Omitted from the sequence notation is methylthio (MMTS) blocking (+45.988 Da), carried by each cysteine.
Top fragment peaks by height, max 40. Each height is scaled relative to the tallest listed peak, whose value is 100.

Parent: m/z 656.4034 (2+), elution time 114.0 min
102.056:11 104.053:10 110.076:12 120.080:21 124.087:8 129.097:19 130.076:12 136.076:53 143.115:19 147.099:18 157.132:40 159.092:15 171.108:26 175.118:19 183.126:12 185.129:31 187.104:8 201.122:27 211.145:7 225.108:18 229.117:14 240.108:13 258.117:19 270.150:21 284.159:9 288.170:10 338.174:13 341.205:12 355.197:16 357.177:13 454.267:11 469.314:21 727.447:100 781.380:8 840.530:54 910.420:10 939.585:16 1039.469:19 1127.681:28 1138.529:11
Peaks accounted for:
175.118	y1
727.447	y6
840.530	y7
1127.681	y10
185.129	b2
355.197	b4-H2O
454.267	b5-H2O
157.132	a2
ID: AISTVLPITQLR
Confidence in the match: high
Modifications: none | Chemical formula: C59H106N16O17 | Calculated mass: 1310.7922 Da | Explained intensity: 37% | Bonds covered: 4 of 11 | Protein: Dynein heavy chain, cytosolic (DYNC1H1, F1NKL4) | Protein's organism: Gallus gallus | Precursor neutral mass: 1310.792 Da | Order not shown by the fragments: A1-I2, S3-V5, P7-L11

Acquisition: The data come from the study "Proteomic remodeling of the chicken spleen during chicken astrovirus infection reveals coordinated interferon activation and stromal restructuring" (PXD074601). Biological source: Gallus gallus. Digestion of the proteins employed trypsin. Mass spectrometer used: Q Exactive.